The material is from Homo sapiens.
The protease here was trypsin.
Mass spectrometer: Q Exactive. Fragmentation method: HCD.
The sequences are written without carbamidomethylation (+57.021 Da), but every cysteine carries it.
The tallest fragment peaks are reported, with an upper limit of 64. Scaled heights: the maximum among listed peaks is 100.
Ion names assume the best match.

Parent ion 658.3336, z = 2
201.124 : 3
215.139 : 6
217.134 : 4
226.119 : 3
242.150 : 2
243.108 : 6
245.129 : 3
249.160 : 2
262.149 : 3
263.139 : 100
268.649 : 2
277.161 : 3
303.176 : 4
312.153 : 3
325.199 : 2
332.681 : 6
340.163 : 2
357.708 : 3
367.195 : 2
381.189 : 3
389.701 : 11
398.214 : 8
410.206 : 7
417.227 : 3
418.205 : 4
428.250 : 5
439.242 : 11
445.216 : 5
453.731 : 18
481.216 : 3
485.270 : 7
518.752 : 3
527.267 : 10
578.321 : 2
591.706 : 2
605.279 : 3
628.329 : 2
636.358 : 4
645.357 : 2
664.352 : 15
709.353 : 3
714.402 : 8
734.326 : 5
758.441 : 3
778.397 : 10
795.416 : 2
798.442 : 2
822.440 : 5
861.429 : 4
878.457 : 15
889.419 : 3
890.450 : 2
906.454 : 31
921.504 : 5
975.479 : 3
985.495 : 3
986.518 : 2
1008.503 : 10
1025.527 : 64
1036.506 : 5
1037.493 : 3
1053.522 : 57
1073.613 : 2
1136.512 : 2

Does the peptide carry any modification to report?
The answer is no.

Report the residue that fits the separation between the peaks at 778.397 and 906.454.
Between the peaks lies a gap of 128.057, matching glutamine (Q), for which the residue mass is 128.059.

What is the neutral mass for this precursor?
Taking the proton mass 1.00728 off the m/z and then multiplying by 2 gives 1314.653 Da.

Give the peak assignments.
263.139 y2; 410.206 y3; 325.199 b3; 439.242 b5; 268.649 b6(2+); 664.352 b7; 332.681 b7(2+); 778.397 b8; 389.701 b8(2+); 906.454 b9; 453.731 b9(2+); 1053.522 b10; 527.267 b10(2+); 245.129 y2-H2O; 381.189 b8-NH3(2+); 889.419 b9-NH3; 445.216 b9-NH3(2+); 1036.506 b10-NH3; 518.752 b10-NH3(2+); 636.358 a7; 878.457 a9; 1025.527 a10; 226.119 int(PQ); 243.108 int(QN); 340.163 int(PQN)

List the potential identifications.
RPAGGPQNQFPF (prob. 99%)

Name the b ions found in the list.
b3, b5, b6, b7, b8, b9 and b10.